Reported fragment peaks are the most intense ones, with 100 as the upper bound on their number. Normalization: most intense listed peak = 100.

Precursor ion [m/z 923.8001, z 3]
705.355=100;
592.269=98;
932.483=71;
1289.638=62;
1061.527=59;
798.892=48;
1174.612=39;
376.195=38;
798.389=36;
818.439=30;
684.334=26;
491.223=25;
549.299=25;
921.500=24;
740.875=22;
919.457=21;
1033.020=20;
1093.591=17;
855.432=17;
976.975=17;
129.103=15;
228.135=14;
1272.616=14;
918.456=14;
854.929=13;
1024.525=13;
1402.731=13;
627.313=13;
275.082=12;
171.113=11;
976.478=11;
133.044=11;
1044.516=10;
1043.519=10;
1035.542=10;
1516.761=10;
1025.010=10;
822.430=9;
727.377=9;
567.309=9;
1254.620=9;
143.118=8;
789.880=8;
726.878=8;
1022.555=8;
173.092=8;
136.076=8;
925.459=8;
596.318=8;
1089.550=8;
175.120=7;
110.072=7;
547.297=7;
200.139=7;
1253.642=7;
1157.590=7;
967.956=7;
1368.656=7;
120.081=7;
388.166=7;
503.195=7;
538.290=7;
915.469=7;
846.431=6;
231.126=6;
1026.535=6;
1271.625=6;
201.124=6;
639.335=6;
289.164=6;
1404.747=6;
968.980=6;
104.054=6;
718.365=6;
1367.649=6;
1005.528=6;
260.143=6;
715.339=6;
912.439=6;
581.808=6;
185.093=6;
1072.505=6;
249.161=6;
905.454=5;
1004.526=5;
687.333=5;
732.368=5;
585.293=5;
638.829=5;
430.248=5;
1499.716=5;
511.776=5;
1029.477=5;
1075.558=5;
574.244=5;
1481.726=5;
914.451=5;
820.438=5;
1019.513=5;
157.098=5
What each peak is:
- 705.355: y6
- 592.269: y5
- 932.483: y8
- 1289.638: y11
- 1061.527: y9
- 798.892: b15²⁺ M+1
- 1174.612: y10
- 376.195: y3
- 798.389: b15²⁺
- 818.439: y7
- 684.334: b13²⁺
- 491.223: y4
- 549.299: b5-H2O
- 921.500: b9
- 740.875: b14²⁺
- 919.457: b17²⁺
- 1033.020: b19²⁺
- 1093.591: b11
- 855.432: b16²⁺ M+1
- 976.975: b18²⁺ M+1
- 228.135: internal NL
- 1272.616: y11-NH3
- 854.929: b16²⁺
- 1402.731: y12
- 627.313: b12²⁺
- 275.082: internal C[Carbamidomethyl]N
- 171.113: b2
- 976.478: b18²⁺
- 133.044: C(cam) immonium
- 1044.516: y9-H2O M+1
- 1043.519: y9-H2O
- 1516.761: y13
- 822.430: b8
- 567.309: b5
- 143.118: a2
- 789.880: b15-NH3²⁺
- 1022.555: b10
- 173.092: internal TA
- 1089.550: b20²⁺
- 175.120: y1
- 110.072: H immonium
- 547.297: b11²⁺
- 200.139: internal NL-CO
- 1157.590: y10-NH3
- 967.956: b18-NH3²⁺
- 1368.656: b13 M+1
- 388.166: internal C[Carbamidomethyl]NL
- 503.195: internal C[Carbamidomethyl]NLD
- 538.290: b11-H2O²⁺
- 1271.625: y11-H2O
- 201.124: internal VT
- 289.164: y2
- 104.054: M immonium
- 1367.649: b13
- 1005.528: b10-NH3
- 260.143: internal MK
- 185.093: internal PS
- 732.368: b14-NH3²⁺
- 430.248: b4
- 511.776: b10²⁺
- 157.098: internal PS-CO
Best hit: VAMKHPSAVTAC[Carbamidomethyl]NLDLENLITDSNR
Probability correct: 0.99
Modified residues: carbamidomethylation on C12
Formula: C115H193N35O40S2
Cleavages seen: 20 of 24
Protein match: Coatomer subunit gamma-2 (COPG2, Q9UBF2)
Precursor neutral mass: 2768.378 Da
Stretches of unproven order: V1-A2, M3-K4, P6-A8

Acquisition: Sample: Homo sapiens. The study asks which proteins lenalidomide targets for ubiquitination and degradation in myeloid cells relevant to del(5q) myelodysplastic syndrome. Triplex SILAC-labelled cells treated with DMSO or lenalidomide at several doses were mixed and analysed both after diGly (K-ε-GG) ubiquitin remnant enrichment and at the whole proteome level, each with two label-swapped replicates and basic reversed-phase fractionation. Conditions of this sample: extract: whole proteome; method: triplex SILAC (light/medium/heavy), basic reversed-phase fractionation, Q Exactive; silac mix: light DMSO, medium lenalidomide 1 uM, heavy lenalidomide 10 uM; fraction: 13. Enzyme used for proteolysis: trypsin. Frag. method: HCD.